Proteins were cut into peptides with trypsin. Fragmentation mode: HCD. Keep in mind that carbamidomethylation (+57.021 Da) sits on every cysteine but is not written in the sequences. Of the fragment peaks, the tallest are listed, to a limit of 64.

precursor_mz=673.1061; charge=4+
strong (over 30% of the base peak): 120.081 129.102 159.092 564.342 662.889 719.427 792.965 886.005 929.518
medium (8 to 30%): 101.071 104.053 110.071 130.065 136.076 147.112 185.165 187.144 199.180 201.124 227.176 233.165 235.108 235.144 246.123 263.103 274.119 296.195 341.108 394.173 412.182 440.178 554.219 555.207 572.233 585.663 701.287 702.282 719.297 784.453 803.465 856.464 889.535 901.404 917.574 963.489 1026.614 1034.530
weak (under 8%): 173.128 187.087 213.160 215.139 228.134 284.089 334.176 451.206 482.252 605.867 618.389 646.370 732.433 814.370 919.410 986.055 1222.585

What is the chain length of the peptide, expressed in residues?
Its length is 25 residues.

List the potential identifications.
QGDGVDFLSWFLNALHSALGGTKKK [very high]

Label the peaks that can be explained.
101.071 a1; 110.071 immonium H; 120.081 immonium F; 129.102 y1-H2O; 147.112 y1; 159.092 immonium W; 173.128 internal LS-CO; 201.124 internal LS; 228.134 internal LN; 235.108 internal DF-CO; 246.123 internal SW-CO; 263.103 internal DF; 274.119 internal SW; 284.089 b3-NH3; 341.108 b4-NH3; 440.178 b5-NH3; 554.219 b6-H2O; 555.207 b6-NH3; 572.233 b6; 605.867 y12++; 618.389 y6; 662.889 y13++; 701.287 b7-H2O; 702.282 b7-NH3; 719.297 b7; 719.427 y14++; 784.453 y15-NH3++; 792.965 y15++; 814.370 b8-H2O; 886.005 y16++; 889.535 y9; 901.404 b9-H2O; 919.410 b9; 929.518 y17++; 986.055 y18++; 1026.614 y10

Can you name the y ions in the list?
y1, y6, y9, y10, y12, y13, y14, y15, y16, y17 and y18.

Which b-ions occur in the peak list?
b6, b7 and b9.